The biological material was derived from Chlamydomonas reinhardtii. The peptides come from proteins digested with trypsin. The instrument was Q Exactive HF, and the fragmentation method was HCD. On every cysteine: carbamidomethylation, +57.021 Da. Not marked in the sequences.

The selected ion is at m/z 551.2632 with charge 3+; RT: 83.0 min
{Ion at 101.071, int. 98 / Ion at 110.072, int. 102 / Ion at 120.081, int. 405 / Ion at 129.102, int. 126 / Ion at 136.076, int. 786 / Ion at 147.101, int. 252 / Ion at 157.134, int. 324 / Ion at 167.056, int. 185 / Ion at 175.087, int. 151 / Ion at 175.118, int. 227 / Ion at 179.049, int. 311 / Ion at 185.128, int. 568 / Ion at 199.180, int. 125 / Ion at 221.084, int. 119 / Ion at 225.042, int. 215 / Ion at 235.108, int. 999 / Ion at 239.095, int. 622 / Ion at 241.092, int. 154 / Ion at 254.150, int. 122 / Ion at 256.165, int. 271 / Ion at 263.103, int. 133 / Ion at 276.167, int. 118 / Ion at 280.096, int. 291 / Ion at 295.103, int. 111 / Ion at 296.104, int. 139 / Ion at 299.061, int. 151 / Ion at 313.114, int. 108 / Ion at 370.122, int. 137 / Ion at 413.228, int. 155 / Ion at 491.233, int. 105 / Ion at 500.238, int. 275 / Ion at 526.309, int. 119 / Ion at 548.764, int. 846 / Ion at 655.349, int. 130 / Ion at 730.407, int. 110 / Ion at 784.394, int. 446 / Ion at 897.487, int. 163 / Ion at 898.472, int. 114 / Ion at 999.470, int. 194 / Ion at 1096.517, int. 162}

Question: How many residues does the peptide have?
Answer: Number of residues: 13.

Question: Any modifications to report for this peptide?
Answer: Modifications to report: none.

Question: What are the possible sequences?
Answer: DFYSNQIEELHTR (prob. 99%)

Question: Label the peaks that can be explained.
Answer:
| m/z | ion |
|---|---|
| 175.12 | y(1) |
| 276.17 | y(2) |
| 413.23 | y(3) |
| 526.31 | y(4) |
| 655.35 | y(5) |
| 784.39 | y(6) |
| 897.49 | y(7) |
| 263.10 | b(2) |
| 235.11 | a(2) |
| 500.24 | int QIEE |
| 101.07 | Imm-Q |
| 110.07 | Imm-H |
| 120.08 | Imm-F |
| 136.08 | Imm-Y |

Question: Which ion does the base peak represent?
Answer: Peak at m/z 235.108, assigned a(2): the first 2 residues (DF), charge 1+, minus CO.

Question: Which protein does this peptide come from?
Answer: Trichohyalin-plectin-homology domain-containing protein (CHLRE_14g629200v5, A8IUX7), residues 245 to 257.

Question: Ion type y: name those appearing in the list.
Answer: y1, y2, y3, y4, y5, y6 and y7.

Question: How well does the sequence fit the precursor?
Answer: The m/z calculates to 551.2619, so the error is +2.4 ppm.